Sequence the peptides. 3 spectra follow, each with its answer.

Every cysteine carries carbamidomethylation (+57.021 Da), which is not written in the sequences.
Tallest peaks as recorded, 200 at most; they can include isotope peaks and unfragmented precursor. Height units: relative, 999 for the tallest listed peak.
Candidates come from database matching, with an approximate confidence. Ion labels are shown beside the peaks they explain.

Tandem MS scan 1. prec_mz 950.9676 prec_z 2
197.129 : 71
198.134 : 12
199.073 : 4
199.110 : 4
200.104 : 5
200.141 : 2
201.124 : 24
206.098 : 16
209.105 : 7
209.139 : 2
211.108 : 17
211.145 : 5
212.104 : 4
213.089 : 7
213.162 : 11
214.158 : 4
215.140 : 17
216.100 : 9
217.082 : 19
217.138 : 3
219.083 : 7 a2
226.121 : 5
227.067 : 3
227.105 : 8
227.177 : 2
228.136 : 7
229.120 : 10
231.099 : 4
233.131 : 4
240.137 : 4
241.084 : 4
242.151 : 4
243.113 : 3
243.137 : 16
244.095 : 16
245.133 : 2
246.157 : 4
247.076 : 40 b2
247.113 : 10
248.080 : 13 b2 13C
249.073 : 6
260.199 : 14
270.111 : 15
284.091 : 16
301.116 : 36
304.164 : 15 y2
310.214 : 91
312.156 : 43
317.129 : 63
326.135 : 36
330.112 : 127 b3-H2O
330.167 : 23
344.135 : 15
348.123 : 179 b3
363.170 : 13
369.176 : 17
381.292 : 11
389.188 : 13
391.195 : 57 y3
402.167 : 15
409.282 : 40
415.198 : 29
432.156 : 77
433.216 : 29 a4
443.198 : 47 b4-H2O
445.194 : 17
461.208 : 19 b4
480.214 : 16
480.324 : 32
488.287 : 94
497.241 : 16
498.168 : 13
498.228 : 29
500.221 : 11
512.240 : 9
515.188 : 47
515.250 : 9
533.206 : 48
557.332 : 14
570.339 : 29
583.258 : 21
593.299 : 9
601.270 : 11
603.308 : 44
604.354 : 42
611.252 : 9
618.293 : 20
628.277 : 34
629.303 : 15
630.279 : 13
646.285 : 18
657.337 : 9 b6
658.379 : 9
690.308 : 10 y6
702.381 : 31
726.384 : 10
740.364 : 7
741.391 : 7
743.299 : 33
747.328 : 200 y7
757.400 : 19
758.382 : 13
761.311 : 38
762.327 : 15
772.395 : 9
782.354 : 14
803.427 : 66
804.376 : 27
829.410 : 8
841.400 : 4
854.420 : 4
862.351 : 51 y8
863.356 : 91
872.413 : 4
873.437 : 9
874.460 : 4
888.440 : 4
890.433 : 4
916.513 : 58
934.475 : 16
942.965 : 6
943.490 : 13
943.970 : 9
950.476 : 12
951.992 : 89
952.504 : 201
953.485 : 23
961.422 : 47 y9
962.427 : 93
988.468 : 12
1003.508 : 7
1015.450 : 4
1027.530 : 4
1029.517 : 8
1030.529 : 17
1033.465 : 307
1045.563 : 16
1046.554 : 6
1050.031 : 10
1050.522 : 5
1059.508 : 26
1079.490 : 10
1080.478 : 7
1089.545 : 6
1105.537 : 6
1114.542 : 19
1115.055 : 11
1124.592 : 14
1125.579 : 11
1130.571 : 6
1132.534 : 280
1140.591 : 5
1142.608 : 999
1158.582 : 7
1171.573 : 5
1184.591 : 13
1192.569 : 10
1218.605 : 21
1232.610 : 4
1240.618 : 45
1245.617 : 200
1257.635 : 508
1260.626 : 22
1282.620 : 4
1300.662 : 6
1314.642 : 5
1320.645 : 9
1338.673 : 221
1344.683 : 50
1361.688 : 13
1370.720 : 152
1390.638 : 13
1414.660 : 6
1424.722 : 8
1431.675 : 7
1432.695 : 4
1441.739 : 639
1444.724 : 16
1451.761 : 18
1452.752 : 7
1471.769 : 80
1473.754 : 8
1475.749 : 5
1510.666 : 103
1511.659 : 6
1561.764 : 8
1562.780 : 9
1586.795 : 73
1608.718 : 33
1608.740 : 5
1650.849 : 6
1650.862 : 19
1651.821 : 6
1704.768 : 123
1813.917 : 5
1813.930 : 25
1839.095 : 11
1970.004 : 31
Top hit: MDTLPVIVAVDGSPDSER
Probability correct: 90%
Modifications: none | Chemical formula: C80H133N21O30S | Calculated mass: 1899.9248 Da | Bond coverage: 10 of 17 | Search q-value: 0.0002 | From protein: Universal stress protein (SRIMR7_28480, A0ABY3Z7H1)

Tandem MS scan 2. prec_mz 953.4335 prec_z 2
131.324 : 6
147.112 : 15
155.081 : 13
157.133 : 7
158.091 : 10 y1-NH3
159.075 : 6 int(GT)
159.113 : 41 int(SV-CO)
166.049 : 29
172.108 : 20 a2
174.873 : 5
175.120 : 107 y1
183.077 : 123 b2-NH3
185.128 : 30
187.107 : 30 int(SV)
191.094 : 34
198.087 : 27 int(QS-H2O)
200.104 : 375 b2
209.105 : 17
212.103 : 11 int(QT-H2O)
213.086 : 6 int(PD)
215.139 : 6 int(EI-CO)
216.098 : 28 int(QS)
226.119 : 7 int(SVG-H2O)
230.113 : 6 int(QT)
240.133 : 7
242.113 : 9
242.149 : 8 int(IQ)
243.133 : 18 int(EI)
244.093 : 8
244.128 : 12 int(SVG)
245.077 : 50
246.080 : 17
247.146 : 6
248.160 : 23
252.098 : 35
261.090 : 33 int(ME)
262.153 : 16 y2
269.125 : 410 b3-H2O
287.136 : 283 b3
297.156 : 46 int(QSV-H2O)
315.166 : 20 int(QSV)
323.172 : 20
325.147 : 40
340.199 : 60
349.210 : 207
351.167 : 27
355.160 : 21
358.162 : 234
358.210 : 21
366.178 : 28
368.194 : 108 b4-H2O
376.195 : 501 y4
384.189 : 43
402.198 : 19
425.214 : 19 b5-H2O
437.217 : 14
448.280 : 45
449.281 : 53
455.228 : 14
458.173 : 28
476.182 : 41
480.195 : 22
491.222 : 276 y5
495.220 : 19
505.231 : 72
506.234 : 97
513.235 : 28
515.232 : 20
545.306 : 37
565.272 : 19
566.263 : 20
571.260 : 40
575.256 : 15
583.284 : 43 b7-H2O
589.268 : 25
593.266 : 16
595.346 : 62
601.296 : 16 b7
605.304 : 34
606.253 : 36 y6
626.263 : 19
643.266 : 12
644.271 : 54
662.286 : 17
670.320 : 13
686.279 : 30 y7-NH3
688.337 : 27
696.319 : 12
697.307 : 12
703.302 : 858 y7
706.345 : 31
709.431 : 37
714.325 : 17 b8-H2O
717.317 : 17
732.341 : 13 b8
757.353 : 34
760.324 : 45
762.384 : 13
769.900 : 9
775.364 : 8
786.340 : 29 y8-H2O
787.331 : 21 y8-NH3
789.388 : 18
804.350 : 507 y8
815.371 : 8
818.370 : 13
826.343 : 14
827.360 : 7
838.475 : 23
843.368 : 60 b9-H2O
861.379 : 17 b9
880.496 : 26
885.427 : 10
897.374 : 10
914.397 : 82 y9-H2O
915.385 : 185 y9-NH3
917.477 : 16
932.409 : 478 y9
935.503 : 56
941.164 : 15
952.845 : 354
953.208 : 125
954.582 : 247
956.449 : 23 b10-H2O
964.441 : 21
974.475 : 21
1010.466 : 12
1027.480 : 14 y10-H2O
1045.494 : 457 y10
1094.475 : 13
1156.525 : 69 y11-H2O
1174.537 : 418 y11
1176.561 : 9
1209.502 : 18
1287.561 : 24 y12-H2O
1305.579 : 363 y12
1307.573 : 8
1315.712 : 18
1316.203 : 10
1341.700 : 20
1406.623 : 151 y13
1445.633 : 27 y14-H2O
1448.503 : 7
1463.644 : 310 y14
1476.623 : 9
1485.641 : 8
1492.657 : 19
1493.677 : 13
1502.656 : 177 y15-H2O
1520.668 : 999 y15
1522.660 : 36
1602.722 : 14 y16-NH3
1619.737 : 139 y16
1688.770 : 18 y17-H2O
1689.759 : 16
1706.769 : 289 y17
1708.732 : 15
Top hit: AQSVGGTMEIQTPDDGGSR
Probability correct: 99%
Modifications: none | Chemical formula: C75H124N24O32S | Calculated mass: 1904.8534 Da | Bond coverage: 16 of 18 | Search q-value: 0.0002 | From protein: Redox sensor histidine kinase response regulator DevS (devS2, A0ABY3ZBT6)

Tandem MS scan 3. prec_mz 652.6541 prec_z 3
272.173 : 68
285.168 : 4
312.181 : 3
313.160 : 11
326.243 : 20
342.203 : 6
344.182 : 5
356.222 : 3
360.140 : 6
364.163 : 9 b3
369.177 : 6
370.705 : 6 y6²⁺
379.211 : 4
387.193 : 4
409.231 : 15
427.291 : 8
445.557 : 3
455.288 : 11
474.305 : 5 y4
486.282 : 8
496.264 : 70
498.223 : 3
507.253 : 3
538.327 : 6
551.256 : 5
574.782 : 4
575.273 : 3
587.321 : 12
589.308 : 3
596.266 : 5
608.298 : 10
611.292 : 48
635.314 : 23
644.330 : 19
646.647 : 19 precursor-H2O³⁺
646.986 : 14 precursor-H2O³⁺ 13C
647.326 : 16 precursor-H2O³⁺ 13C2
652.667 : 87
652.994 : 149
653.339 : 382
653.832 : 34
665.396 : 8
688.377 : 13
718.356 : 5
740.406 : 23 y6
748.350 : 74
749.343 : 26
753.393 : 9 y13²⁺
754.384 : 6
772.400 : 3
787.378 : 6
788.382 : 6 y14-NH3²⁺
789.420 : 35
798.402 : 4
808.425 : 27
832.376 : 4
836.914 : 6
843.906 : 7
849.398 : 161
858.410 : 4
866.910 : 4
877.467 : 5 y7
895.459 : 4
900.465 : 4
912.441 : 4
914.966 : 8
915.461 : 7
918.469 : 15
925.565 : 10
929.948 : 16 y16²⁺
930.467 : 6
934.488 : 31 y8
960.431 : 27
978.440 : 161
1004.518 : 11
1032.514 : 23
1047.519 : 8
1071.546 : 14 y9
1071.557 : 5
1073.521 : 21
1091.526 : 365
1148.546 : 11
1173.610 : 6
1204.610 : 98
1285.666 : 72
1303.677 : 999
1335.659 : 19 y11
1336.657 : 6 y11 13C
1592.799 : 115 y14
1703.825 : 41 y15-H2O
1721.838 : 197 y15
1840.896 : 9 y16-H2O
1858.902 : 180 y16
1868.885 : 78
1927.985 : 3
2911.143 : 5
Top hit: PHESAVYTHGHHESVLR
Probability correct: 90%
Modifications: none | Chemical formula: C85H126N28O26 | Calculated mass: 1954.9398 Da | Bond coverage: 10 of 16 | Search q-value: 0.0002 | From protein: Demethylmenaquinone methyltransferase (ubiE2, A0ABY3YX14)

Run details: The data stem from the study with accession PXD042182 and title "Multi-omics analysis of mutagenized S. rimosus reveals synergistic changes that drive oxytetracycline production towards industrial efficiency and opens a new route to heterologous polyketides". The sample originates from Streptomyces rimosus subsp. rimosus. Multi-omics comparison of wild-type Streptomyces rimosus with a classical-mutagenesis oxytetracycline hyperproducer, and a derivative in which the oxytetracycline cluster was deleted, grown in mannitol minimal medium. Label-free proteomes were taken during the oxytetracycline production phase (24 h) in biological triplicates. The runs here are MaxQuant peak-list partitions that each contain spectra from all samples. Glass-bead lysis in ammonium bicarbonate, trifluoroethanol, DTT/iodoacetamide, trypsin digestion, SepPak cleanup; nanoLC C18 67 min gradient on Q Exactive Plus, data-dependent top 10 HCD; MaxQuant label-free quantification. Digestion was done with trypsin. Processing: isotope clusters collapsed and converted to charge 1; other peaks left as measured.